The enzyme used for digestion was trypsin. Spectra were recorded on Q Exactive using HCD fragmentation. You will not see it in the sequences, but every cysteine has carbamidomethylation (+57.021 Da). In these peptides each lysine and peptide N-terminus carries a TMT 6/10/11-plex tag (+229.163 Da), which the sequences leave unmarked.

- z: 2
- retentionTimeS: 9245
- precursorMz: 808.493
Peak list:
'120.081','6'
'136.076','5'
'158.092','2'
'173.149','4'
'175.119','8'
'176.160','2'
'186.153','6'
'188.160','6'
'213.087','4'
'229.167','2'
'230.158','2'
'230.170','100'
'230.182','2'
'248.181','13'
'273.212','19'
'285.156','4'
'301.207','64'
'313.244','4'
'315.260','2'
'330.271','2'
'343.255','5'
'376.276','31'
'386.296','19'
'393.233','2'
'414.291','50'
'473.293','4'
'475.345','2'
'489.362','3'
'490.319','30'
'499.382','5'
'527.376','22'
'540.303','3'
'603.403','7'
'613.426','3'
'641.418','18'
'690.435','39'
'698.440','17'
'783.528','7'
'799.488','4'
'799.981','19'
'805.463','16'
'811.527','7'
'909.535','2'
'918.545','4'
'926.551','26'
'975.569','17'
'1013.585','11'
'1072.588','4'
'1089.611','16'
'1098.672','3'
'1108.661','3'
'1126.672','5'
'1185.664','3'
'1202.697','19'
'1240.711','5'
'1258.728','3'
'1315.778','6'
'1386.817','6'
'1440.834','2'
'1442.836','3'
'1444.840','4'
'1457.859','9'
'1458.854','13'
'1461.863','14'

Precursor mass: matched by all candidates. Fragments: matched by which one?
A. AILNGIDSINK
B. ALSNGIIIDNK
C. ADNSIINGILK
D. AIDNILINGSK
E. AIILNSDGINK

A = AILNGIDSINK. Count the b and y ions that match: 20 for A, 8 for B, 5 for C, 6 for D and 12 for E.

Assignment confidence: 99%
Matched peaks: 230.17 tag ion, 273.21 a1, 285.16 internal LNG, 301.21 b1, 376.28 y1, 386.30 a2, 414.29 b2, 473.29 y2-NH3, 490.32 y2, 499.38 a3, 527.38 b3, 603.40 y3, 613.43 a4, 641.42 b4, 690.44 y4, 698.44 b5, 783.53 a6, 799.49 precursor-H2O^2, 799.98 precursor-NH3^2, 805.46 y5, 811.53 b6, 918.55 y6, 926.55 b7, 975.57 y7, 1013.59 b8, 1072.59 y8-NH3, 1089.61 y8, 1098.67 a9, 1108.66 b9-H2O, 1126.67 b9, 1185.66 y9-NH3, 1202.70 y9, 1240.71 b10, 1315.78 y10